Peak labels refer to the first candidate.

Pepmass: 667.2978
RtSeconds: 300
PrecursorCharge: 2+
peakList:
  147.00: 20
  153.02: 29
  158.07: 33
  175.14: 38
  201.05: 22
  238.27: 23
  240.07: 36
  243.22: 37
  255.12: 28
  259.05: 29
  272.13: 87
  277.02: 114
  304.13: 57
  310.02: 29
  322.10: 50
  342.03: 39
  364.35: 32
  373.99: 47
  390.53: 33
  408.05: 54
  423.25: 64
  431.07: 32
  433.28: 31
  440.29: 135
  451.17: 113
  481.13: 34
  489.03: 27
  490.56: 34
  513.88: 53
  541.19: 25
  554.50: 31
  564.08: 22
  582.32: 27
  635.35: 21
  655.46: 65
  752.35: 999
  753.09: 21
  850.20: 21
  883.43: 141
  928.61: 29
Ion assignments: 272.13 y2 | 440.29 y4 | 655.46 y6 | 752.35 y7 | 883.43 y8 | 322.10 b3 | 451.17 b4 | 582.32 b5 | 255.12 y2-NH3 | 304.13 b3-H2O | 147.00 a2
Likeliest peptide: SSM[+15.9949]EMPSQPAPR
Conf.: almost certain
Alternative assignments: none in contention
Mods: oxidation on M3; Elemental formula: C53H88N16O20S2; Calculated monoisotopic mass: 1332.5802 Da; Precursor error: +0.6 ppm; Explained intensity: 62%; Bonds covered: 6 of 11; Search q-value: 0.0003; Observed mass: 1332.581 Da

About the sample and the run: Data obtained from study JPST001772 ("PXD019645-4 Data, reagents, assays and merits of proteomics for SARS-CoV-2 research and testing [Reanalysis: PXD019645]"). The digestion used trypsin. Run on Orbitrap Fusion Lumos. Low-resolution MS/MS; allow 0.5 m/z on fragment masses.